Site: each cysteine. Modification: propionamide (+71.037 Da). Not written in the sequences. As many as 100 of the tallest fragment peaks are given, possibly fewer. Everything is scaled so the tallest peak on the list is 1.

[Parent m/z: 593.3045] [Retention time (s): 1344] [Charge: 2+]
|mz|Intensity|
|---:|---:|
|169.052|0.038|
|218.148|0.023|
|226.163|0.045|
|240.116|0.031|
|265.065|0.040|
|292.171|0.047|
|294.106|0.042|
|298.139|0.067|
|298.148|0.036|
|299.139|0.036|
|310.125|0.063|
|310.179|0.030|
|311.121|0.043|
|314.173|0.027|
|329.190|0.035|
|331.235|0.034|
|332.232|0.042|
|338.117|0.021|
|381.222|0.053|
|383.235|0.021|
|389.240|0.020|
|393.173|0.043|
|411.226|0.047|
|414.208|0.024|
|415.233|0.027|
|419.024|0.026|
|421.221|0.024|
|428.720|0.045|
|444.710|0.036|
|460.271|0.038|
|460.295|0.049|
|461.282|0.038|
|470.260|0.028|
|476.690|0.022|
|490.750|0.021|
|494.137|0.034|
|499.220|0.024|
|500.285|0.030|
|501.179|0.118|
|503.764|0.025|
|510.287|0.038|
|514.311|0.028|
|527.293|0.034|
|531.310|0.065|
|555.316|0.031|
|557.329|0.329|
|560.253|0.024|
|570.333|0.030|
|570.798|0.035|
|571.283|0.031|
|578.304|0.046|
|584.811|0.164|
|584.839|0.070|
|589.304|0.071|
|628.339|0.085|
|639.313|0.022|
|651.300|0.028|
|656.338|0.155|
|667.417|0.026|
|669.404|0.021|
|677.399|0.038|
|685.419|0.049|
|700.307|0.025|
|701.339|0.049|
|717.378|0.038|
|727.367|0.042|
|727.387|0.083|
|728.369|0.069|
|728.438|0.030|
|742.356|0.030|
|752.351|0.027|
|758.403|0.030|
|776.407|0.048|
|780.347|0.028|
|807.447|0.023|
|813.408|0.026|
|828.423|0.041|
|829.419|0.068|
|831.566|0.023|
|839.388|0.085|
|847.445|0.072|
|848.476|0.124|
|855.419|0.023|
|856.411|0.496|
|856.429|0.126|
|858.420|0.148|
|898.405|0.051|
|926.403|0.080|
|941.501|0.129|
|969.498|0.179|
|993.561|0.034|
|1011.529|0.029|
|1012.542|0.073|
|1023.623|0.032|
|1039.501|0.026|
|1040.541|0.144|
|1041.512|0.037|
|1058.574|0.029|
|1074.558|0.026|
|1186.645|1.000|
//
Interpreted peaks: {"y3 +EIK": 389.240, "y4 +A": 460.271, "y5 +P": 557.329, "y6 +K": 685.419, "y7 +Y": 848.476, "b2 +CY": 338.117, "b3 +Y": 501.179, "b7": 926.403, "b8 +I": 1039.501, "y6-18": 667.417, "b6-17": 780.347, "a2": 310.125, "a7": 898.405}
Leading candidate: CYYKPAEIK
How sure: fairly high
Other candidates: none
Calculated monoisotopic mass: 1184.5900 Da; Intensity explained: 15%; Bond coverage: 7 of 8; Protein: Phosphorylase b kinase regulatory subunit beta (PHKB, Q93100); Residues: 348-356; Species: Homo sapiens; Order not fixed by the main ion series: C1-Y2

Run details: Biological source: Homo sapiens. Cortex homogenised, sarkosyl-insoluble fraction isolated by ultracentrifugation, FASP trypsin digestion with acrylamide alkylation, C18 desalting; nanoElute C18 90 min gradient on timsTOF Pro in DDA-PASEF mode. Sample conditions: material: cerebral cortex; clinical group: chronic traumatic encephalopathy; extract: sarkosyl-insoluble fraction. Protease for the digest: trypsin. Spectra were acquired on timsTOF Pro.